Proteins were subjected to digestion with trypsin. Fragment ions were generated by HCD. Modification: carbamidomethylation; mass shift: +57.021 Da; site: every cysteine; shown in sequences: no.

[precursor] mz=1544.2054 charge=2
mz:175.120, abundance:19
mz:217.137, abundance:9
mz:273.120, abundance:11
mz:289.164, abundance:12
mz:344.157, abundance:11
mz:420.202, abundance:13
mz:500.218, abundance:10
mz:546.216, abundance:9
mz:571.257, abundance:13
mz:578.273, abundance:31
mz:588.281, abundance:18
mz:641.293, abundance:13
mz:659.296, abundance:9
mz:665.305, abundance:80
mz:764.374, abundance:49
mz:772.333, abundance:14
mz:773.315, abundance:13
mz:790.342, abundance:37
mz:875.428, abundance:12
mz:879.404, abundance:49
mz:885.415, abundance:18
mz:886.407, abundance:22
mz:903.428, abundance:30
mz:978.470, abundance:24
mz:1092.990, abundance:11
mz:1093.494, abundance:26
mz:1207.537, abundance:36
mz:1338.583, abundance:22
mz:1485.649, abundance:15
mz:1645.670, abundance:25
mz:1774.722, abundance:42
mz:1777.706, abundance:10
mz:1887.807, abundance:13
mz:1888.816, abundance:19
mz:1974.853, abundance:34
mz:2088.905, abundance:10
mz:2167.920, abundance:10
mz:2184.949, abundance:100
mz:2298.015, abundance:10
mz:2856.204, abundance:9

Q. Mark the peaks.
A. 665.305 = y6+, 879.404 = y8+, 764.374 = y7+, 1774.722 = y15+, 790.342 = b8+, 1207.537 = y11+, 1974.853 = y17+, 578.273 = y5+, 903.428 = b9+, 1093.494 = y10+, 1645.670 = y14+, 978.470 = y9+, 1338.583 = y12+, 886.407 = b9-NH3+, 1888.816 = y16+ M+1, 175.120 = y1+, 885.415 = b9-H2O+, 588.281 = b6+, 1485.649 = y13+, 772.333 = b8-H2O+, 773.315 = b8-NH3+, 571.257 = b6-NH3+, 1887.807 = y16+, 420.202 = y3+, 289.164 = y2+, 875.428 = a9+, 344.157 = int(SANA), 273.120 = int(SAN), 1092.990 = y19++, 500.218 = b5-NH3+, 217.137 = a2+

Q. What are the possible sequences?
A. LMSANASDLPLSIECFMNDVDVSGTMNR
Match probability: 0.99
Competing matches: nothing close

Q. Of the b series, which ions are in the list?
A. b6, b8 and b9.

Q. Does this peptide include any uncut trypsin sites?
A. Missed cleavages: none.